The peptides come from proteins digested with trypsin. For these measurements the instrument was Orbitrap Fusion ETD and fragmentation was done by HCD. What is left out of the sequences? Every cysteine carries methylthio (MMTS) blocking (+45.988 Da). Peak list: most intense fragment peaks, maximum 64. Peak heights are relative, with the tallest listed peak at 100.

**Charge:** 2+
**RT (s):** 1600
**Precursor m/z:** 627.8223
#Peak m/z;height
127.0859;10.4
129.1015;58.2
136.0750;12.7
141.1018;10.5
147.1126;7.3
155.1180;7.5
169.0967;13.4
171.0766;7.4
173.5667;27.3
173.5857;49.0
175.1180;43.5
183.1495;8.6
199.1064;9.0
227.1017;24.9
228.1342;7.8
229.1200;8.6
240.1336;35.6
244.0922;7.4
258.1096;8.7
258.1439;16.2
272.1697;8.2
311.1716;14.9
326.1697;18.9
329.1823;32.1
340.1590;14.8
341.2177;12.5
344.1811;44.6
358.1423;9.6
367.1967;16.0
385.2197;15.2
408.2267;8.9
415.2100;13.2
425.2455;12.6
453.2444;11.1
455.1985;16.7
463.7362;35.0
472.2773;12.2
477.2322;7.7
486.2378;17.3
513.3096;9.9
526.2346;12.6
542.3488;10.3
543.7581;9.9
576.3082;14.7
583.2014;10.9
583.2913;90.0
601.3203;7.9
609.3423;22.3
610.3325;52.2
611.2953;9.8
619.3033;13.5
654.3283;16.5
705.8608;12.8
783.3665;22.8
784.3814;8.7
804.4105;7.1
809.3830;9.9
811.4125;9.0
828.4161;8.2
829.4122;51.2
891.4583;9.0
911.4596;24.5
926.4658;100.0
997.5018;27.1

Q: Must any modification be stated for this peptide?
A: No reportable modification.

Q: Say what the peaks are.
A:
| m/z | ion |
|---|---|
| 344.1811 | y(3)+ +PEV |
| 472.2773 | y(4)+ +K |
| 601.3203 | y(5)+ +E |
| 829.4122 | y(7)+ +PM |
| 415.2100 | y(7)++ |
| 926.4658 | y(8)+ +P |
| 463.7362 | y(8)++ |
| 997.5018 | y(9)+ +A |
| 258.1439 | b(2)+ +KE |
| 329.1823 | b(3)+ +A |
| 654.3283 | b(6)+ +PPM |
| 783.3665 | b(7)+ +E |
| 911.4596 | b(8)+ +K |
| 229.1200 | y(2)-H2O+ |
| 326.1697 | y(3)-H2O+ |
| 240.1336 | b(2)-H2O+ |
| 311.1716 | b(3)-H2O+ |
| 408.2267 | b(4)-H2O+ |
| 141.1018 | int AP-CO |
| 169.0967 | int AP |
| 199.1064 | int PE-CO |
| 227.1017 | int PE |
| 358.1423 | int PME |
| 455.1985 | int PPME |
| 486.2378 | int PMEK |
| 583.2913 | int PPMEK |

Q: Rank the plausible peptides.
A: KEAPPMEKPEV
Probability: 99%
Other candidates: none in contention

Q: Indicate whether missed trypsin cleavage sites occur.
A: Cleavage was missed after K1, for a total of 1.

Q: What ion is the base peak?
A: m/z 926.4658 = y(8)+; the last 8 residues (PPMEKPEV), charge 1+.

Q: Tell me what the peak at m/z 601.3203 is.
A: m/z 601.3203 is assigned as y(5)+, that is, the last 5 residues (EKPEV), charge 1+.